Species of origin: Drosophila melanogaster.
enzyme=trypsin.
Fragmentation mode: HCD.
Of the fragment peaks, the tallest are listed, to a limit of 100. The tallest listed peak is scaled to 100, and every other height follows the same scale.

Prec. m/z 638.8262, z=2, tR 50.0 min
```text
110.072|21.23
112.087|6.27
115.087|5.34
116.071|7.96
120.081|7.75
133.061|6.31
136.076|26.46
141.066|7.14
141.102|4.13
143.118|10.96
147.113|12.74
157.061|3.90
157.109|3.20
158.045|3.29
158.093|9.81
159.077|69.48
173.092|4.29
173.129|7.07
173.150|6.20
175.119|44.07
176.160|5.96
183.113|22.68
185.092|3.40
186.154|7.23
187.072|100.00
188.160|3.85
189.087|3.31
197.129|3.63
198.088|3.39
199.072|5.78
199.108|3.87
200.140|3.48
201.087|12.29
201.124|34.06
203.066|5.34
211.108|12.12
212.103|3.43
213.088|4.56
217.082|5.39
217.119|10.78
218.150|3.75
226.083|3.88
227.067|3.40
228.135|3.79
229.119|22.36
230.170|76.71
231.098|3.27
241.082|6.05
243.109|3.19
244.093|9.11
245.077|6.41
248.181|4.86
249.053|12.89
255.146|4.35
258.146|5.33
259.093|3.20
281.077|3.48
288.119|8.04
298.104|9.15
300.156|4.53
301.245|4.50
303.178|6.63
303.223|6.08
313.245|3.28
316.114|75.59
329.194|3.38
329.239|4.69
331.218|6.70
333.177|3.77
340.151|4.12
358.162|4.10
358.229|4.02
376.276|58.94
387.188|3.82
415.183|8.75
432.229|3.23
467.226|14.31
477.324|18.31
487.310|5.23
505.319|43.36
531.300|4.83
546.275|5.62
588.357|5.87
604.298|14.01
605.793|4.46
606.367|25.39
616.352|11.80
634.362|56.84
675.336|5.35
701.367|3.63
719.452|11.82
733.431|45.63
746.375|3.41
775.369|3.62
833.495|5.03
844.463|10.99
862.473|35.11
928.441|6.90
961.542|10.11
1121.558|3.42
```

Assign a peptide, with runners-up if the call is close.
DAEVEVEEK[TMT6plex]
Confidence: 99%

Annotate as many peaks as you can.
376.28 is y_1, 505.32 is y_2, 634.36 is y_3, 733.43 is y_4, 862.47 is y_5, 961.54 is y_6, 187.07 is b_2, 316.11 is b_3, 415.18 is b_4, 487.31 is y_2-H2O, 616.35 is y_3-H2O, 844.46 is y_5-H2O, 298.10 is b_3-H2O, 159.08 is a_2, 288.12 is a_3, 387.19 is a_4, 173.09 is int. AE-CO, 201.09 is int. AE, 201.12 is int. EV-CO, 211.11 is int. EV-H2O, 229.12 is int. EV, 231.10 is int. EE-CO, 241.08 is int. EE-H2O, 259.09 is int. EE, 300.16 is int. AEV, 340.15 is int. EVE-H2O, 358.16 is int. EVE, 230.17 is intact tag

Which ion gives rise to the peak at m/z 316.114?
The peak at m/z 316.114 comes from b_3, that is, the first 3 residues (DAE), charge 1+.

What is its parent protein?
LD29573p (Rexo5, Q9VRX7), residues 45 to 53.

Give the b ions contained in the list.
b2, b3 and b4.